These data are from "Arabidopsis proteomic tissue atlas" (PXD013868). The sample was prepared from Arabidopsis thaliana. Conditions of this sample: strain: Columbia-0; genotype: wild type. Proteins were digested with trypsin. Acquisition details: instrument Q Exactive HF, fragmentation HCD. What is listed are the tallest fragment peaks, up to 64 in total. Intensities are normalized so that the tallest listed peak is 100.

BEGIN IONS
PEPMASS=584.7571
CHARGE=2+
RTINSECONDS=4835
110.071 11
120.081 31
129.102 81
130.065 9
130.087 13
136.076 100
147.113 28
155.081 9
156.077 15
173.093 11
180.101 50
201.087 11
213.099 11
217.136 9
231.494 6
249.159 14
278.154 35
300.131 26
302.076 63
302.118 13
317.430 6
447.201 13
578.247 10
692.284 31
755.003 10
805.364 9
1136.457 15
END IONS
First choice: EAYLNMFSGH
Estimated confidence: confident, 99%
Theoretical neutral mass: 1167.5019 Da; Precursor mass error: -1.9 ppm; Backbone bonds with an ion: 7 of 9; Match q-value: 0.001; Measured neutral mass: 1167.500 Da; Specificity: one end was not made by the enzyme
Peak labels:
110.071,imm. H
120.081,imm. F
136.076,imm. Y
156.077,y1
173.093,a2
201.087,b2
213.099,y2
300.131,y3
447.201,y4
692.284,y6
805.364,y7